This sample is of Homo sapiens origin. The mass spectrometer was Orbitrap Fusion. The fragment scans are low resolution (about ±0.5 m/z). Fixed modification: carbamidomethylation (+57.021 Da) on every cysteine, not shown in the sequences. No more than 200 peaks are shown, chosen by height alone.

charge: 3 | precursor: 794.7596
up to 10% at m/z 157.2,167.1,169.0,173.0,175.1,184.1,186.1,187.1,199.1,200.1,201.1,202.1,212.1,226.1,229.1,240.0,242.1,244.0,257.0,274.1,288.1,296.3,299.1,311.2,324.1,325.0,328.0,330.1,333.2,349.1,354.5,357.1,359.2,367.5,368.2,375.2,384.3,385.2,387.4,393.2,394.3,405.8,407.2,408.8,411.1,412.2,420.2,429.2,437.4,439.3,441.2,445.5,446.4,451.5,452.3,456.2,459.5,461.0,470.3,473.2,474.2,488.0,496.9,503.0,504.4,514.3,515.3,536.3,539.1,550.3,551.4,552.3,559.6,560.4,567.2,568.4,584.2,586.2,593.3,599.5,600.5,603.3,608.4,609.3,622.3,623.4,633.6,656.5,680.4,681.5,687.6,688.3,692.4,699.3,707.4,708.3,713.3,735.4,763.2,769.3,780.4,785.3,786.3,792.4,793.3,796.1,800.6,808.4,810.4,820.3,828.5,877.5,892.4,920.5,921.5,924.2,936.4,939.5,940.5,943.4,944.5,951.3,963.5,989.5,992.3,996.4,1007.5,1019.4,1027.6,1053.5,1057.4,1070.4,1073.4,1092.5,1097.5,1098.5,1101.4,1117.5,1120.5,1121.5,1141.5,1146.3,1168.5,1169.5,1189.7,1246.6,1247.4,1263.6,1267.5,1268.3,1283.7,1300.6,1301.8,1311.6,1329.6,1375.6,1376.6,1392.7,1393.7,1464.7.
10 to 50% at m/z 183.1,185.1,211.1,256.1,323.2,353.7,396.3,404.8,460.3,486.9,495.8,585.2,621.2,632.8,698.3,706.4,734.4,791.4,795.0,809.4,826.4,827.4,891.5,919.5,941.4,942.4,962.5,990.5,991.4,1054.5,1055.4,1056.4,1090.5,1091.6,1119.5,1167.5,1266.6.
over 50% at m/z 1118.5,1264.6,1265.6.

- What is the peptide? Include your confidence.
  #1 VGR[Label:13C(6)15N(4)]PSNIGQAQPIIDQLAEEAR[Label:13C(6)15N(4)], 0.99

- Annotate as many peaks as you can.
  185.1 y1; 256.1 y2; 385.2 y3; 514.3 y4; 585.2 y5; 698.3 y6; 826.4 y7; 941.4 y8; 1054.5 y9; 1167.5 y10; 1264.6 y11; 632.8 y11(2+); 1392.7 y12; 323.2 b3; 420.2 b4; 621.2 b6; 734.4 b7; 791.4 b8; 396.3 b8(2+); 919.5 b9; 460.3 b9(2+); 990.5 b10; 495.8 b10(2+); 1118.5 b11; 809.4 y7-17; 706.4 a7; 891.5 a9; 962.5 a10; 1090.5 b21-18(2+) or a11; 586.2 y5 iso1; 622.3 b6 iso1; 699.3 y6 iso1; 735.4 b7 iso1; 792.4 b8 iso1; 810.4 y7-17 iso1; 827.4 y7 iso1; 920.5 b9 iso1; 942.4 y8 iso1; 991.4 b10 iso1; 1055.4 y9 iso1; 1119.5 b11 iso1; 1168.5 y10 iso1; 1265.6 y11 iso1; 1393.7 y12 iso1

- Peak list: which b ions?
  b3, b4, b6, b7, b8, b9, b10 and b11.

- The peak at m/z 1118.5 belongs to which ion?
  At m/z 1118.5 the ion is b11, which denotes the first 11 residues (VGRPSNIGQAQ), charge 1+.

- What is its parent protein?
  Poly(U)-binding-splicing factor PUF60 (PUF60, Q9UHX1), residues 202 to 223.

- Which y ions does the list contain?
  y1, y2, y3, y4, y5, y6, y7, y8, y9, y10, y11 and y12.